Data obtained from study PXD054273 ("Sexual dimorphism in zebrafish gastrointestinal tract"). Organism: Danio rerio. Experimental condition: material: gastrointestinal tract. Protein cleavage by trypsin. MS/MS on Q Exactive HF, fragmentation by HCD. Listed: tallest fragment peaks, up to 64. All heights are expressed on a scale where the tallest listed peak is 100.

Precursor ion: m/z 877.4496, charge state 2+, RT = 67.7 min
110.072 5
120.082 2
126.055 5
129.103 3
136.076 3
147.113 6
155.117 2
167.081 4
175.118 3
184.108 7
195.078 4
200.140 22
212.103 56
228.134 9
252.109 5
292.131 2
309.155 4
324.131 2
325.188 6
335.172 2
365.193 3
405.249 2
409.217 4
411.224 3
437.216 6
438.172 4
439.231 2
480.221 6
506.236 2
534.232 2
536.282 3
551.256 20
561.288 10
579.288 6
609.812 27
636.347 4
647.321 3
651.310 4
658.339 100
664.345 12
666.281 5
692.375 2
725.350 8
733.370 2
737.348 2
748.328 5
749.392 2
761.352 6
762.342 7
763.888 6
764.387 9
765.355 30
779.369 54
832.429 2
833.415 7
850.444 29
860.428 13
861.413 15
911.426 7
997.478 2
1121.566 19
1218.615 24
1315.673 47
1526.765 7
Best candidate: NLPNPPPLWGEQTYK, 0.99
PTMs: none
Calculated mass: 1752.8835 Da
Explained intensity: 57%
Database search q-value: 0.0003
Species: Danio rerio
Cleavage: one end was not made by the enzyme
Marked peaks:
- 147.113: y(1)
- 411.224: y(3)
- 725.350: y(6)
- 911.426: y(7)
- 1121.566: y(9)
- 561.288: y(9)++
- 1218.615: y(10)
- 609.812: y(10)++
- 1315.673: y(11)
- 658.339: y(11)++
- 1526.765: y(13)
- 763.888: y(13)++
- 228.134: b(2)
- 325.188: b(3)
- 439.231: b(4)
- 536.282: b(5)
- 129.103: y(1)-H2O
- 200.140: a(2)
- 184.108: int PN-CO
- 212.103: int PN
- 309.155: int PNP
- 405.249: int PPPL
- 136.076: imm(Y)
- 764.387: y(13)++ 13C